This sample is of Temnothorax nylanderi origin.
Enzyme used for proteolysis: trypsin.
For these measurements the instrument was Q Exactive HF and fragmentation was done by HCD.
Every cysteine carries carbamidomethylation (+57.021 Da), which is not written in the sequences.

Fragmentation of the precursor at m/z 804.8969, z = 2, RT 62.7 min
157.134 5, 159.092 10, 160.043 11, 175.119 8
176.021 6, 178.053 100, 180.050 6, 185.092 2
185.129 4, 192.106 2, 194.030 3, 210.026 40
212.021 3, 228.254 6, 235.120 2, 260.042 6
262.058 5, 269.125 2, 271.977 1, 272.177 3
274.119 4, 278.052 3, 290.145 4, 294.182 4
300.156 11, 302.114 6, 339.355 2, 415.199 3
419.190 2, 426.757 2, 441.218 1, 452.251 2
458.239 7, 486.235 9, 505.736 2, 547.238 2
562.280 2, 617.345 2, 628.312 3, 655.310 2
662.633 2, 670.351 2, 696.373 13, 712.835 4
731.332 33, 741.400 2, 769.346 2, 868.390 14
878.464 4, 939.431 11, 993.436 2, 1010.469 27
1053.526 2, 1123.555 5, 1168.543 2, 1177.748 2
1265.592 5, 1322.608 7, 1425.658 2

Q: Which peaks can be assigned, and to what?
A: 175.12 = y1, 290.15 = y2, 419.19 = y3, 731.33 = y6, 868.39 = y7, 939.43 = y8, 1010.47 = y9, 505.74 = y9^2+, 1123.56 = y10, 562.28 = y10^2+, 655.31 = y11^2+, 712.84 = y12^2+, 185.13 = b2, 300.16 = b3, 486.24 = b4, 670.35 = b6, 741.40 = b7, 878.46 = b8, 993.44 = y9-NH3, 157.13 = a2, 458.24 = a4, 415.20 = int(LDW), 159.09 = imm(W)

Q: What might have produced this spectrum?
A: ALDWIAAHPSQEDR
Match probability: 0.99